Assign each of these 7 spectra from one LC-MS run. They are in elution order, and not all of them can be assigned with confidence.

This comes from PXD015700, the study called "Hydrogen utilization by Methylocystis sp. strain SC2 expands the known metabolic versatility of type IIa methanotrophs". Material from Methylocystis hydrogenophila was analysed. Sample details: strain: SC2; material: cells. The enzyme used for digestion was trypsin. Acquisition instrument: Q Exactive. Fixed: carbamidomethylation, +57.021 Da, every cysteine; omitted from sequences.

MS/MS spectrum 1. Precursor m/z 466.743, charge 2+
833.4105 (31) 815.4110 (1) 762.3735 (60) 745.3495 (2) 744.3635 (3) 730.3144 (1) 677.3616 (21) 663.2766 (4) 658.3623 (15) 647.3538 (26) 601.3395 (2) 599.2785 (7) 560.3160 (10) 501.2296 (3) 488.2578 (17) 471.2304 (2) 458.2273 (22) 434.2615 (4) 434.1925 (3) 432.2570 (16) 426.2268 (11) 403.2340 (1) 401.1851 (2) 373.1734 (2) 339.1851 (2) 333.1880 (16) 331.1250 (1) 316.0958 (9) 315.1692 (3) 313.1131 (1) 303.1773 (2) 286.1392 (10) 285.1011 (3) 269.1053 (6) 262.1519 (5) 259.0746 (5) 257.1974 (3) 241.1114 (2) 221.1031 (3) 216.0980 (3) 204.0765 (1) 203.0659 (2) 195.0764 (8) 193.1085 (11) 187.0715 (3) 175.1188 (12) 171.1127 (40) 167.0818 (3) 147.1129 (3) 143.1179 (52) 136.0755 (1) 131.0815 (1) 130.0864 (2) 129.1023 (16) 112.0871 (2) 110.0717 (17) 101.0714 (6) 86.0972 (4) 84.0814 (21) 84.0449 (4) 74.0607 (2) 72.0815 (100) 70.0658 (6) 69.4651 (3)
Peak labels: no ion series assigned
Rank 1: no peptide assigned

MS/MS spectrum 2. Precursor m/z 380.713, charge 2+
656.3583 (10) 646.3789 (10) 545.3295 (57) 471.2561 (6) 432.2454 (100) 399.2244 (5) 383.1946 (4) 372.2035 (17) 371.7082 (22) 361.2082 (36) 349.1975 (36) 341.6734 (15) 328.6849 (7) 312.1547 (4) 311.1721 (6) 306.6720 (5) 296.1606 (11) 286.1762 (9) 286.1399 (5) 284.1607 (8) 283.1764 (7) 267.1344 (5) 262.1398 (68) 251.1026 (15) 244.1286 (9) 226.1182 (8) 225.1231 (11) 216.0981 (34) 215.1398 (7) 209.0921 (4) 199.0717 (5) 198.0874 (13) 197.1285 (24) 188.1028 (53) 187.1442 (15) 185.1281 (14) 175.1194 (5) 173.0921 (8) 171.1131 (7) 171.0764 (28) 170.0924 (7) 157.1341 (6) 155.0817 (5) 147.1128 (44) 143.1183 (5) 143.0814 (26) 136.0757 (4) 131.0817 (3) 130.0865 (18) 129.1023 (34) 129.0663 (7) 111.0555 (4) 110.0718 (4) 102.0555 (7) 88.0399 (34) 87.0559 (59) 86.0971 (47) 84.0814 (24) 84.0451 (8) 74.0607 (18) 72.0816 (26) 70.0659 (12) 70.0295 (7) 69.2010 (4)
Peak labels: 147.1128 y1 +K, 262.1398 y2 +D, 361.2082 y3 +V, 432.2454 y4 +A, 545.3295 y5 +L, 646.3789 y6 +T, 216.0981 b2 +NT, 129.1023 y1-H2O, 130.0865 y1-NH3, 244.1286 y2-H2O, 198.0874 b2-H2O, 199.0717 b2-NH3, 311.1721 b3-H2O, 312.1547 b3-NH3, 383.1946 b4-NH3, 87.0559 a1, 188.1028 a2, 371.7082 parent-H2O++, 372.2035 parent-NH3++, 143.1183 AV-CO internal, 157.1341 LA-CO internal, 171.1131 AV internal, 185.1281 LA internal, 187.1442 TL-CO internal, 197.1285 TL-H2O internal, 215.1398 TL internal, 286.1399 AVD internal, 286.1762 TLA internal, 399.2244 LAVD internal, 72.0816 imm. V, 74.0607 imm. T, 84.0814 imm. K-NH3, 86.0971 imm. L/I, 88.0399 imm. D
Rank 1: NTLAVDK
Conf.: almost certain
Chemical formula: C32H57N9O12
Backbone bonds with an ion: 6 of 6

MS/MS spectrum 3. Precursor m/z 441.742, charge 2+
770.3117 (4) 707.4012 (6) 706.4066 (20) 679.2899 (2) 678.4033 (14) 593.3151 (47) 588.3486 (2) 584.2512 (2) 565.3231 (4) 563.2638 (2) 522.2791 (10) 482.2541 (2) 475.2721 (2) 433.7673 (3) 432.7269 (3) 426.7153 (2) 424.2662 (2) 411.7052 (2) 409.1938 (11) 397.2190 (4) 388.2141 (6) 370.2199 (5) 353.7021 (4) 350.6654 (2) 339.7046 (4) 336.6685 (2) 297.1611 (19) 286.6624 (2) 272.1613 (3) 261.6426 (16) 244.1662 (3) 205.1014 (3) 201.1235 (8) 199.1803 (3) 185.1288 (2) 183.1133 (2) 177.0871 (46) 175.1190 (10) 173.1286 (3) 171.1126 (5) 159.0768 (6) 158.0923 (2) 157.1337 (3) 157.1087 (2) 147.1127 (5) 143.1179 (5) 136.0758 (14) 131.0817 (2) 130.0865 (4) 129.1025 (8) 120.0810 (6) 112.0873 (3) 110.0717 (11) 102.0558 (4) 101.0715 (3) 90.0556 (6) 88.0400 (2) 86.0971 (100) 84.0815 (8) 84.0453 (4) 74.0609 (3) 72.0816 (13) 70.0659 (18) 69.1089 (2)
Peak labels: no ion series assigned
Rank 1: unidentified

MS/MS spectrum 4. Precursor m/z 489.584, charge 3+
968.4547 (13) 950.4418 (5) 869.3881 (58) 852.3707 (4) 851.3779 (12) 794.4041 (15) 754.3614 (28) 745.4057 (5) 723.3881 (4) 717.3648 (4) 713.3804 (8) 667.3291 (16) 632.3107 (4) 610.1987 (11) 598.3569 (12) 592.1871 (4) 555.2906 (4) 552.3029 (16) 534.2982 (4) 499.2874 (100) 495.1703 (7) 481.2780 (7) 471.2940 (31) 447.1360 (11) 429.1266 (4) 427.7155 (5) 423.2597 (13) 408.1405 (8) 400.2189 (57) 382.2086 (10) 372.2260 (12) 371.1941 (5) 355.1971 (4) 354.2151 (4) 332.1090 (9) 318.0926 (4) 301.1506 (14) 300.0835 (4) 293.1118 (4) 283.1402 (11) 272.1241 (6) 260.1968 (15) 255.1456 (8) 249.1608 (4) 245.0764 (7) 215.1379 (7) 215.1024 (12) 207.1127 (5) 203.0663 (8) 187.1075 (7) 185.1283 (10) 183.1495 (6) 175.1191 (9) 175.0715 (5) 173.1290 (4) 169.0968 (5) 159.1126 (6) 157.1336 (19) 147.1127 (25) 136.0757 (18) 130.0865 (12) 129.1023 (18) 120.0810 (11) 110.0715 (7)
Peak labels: no ion series assigned
Rank 1: no peptide assigned

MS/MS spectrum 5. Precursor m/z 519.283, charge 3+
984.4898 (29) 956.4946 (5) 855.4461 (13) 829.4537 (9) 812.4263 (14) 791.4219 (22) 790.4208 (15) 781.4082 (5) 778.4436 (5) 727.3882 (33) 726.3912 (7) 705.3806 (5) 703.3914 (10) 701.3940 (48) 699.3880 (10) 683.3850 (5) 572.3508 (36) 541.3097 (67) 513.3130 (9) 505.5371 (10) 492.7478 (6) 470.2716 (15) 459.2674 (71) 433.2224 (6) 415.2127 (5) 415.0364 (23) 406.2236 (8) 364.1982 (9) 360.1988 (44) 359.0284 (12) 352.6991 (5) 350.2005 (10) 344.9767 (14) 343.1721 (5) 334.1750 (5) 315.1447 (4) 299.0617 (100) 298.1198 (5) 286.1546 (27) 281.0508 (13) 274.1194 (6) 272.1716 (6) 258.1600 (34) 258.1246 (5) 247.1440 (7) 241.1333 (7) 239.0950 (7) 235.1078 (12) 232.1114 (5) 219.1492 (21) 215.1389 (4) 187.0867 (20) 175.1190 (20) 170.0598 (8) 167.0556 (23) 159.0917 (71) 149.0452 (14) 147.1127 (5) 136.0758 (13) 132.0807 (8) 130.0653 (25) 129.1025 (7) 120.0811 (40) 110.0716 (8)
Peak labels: no ion series assigned
Rank 1: unassigned

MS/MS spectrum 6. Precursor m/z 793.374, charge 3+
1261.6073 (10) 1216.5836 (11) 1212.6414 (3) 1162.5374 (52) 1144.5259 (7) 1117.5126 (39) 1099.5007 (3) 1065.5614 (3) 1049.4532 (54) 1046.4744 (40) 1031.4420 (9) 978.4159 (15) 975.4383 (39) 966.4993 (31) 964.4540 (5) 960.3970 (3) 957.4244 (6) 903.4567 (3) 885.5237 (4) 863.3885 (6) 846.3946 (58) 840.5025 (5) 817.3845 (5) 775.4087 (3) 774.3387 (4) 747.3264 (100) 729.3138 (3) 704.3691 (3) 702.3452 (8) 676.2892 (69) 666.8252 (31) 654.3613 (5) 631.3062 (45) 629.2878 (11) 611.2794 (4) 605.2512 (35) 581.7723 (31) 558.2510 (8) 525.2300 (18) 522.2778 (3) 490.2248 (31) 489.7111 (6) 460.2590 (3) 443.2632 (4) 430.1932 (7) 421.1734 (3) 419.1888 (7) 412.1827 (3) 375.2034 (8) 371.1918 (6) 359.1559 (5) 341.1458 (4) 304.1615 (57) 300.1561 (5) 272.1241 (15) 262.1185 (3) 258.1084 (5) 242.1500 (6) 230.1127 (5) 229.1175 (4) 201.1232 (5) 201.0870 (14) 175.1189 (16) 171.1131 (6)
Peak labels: no ion series assigned
Rank 1: unknown

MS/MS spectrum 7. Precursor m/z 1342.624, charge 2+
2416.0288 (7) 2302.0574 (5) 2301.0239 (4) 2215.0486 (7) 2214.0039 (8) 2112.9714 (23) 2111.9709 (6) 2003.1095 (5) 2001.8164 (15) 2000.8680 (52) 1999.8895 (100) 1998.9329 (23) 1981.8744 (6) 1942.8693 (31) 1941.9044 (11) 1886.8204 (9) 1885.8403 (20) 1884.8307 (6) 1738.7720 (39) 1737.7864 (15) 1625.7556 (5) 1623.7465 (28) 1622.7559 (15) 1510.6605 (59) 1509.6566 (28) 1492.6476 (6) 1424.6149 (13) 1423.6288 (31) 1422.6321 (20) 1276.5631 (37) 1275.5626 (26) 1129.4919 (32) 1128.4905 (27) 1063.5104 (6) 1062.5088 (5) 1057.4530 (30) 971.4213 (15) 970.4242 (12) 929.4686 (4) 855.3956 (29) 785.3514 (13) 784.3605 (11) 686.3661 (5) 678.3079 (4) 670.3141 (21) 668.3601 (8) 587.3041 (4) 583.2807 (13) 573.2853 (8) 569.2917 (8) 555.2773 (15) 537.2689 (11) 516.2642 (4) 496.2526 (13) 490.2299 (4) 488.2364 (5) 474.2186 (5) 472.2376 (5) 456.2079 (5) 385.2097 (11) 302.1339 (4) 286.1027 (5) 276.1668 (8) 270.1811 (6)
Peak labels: no ion series assigned
Rank 1: no confident match